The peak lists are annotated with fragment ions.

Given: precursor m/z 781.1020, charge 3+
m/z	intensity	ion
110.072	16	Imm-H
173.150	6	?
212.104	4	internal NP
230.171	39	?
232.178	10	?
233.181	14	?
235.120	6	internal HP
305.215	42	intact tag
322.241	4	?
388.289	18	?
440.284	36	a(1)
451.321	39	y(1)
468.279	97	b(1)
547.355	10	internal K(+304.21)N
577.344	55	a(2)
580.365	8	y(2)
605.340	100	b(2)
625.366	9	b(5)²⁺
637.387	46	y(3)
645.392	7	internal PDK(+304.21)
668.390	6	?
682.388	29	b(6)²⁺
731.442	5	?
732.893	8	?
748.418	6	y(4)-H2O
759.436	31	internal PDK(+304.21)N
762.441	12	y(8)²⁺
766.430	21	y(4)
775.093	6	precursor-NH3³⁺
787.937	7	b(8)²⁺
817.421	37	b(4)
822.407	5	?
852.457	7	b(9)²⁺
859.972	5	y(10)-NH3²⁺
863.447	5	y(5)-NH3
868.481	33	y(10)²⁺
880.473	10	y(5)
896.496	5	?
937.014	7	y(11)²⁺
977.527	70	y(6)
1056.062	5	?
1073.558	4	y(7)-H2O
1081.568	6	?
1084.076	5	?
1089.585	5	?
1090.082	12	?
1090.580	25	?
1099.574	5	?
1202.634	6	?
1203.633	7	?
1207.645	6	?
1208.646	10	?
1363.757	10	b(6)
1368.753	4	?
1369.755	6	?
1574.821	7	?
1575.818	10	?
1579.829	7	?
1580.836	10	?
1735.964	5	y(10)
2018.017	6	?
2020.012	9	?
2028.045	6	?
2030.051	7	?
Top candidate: (+304.21)-YHPDK(+304.21)NPNEGEK(+304.21) with an M+1 precursor (90%)
Chemical formula: C85[13C]21H165N21[15N]6O31; Measured neutral mass: 2340.284 Da (M+1 peak); Stretches of unproven order: P3-D4

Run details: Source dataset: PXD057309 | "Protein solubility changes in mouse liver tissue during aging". Taxon: Mus musculus. Sample details: run type: fraction series; material: liver; fraction: 40. Peptides were generated by digestion with trypsin. Note that the data were acquired on Orbitrap Exploris 480 with HCD fragmentation.